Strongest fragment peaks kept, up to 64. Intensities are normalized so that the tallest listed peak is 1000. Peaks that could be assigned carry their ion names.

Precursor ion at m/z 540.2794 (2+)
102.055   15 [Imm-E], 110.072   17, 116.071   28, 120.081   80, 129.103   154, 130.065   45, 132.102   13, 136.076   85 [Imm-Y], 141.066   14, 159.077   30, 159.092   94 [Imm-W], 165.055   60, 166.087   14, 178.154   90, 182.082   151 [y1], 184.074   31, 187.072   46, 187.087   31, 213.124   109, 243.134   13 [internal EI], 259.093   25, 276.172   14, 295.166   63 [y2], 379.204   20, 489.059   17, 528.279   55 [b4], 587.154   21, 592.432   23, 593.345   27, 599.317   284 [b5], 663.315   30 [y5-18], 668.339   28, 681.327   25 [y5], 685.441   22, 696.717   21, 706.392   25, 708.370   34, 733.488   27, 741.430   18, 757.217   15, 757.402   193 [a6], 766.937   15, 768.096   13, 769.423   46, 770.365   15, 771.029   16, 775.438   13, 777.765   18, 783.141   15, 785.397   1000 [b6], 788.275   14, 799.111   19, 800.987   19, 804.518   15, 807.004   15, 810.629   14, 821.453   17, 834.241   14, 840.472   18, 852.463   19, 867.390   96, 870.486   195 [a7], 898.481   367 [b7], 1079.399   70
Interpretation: REIEAWIY
How sure: very high
Modifications: none
Chemical formula: C51H74N12O14
Matched intensity: 62%
Bonds covered: 5 of 7
Protein's organism: Homo sapiens

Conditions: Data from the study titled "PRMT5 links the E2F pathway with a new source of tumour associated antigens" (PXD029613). The biological source of the sample is Homo sapiens. HLA class I complexes immunoprecipitated with W6/32 antibody, eluted with acetic acid, peptides separated on ProSwift RP-1S into two pooled fractions (even/odd), label-free, Orbitrap Fusion Lumos. Recorded for this sample: strain: HCT116; material: colon cancer cells. Proteolytic digestion was not part of the sample preparation. Instrument used: Orbitrap Fusion Lumos.